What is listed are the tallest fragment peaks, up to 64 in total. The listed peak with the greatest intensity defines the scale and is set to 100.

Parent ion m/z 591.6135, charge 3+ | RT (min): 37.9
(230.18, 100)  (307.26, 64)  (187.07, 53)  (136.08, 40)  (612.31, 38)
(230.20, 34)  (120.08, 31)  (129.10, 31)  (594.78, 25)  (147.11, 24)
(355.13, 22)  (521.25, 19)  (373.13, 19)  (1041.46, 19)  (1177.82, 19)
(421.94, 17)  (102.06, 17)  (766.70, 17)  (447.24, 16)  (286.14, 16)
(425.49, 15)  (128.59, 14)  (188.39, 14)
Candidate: EGGEVLFGGIDHDHYK
Est. probability: 90%
Precursor mass error: +1.2 ppm
Share of listed intensity explained: 50%
Bonds covered: 6 of 15
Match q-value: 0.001
Peak identities:
- a1, 102.06
- F immonium, 120.08
- y1-18, 129.10
- Y immonium, 136.08
- y1, 147.11
- b2, 187.07
- internal GEV, 286.14
- b4-18, 355.13
- b4, 373.13
- y3, 447.24
- y9(2+), 521.25
- y10(2+), 594.78
- y9, 1041.46

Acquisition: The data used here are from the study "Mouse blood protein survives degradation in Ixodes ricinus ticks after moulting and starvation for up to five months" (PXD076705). The sample was prepared from Ixodes ricinus. The sample: material: whole tick protein extract (pooled ticks). Digest: trypsin. Measured on Q Exactive HF (HCD).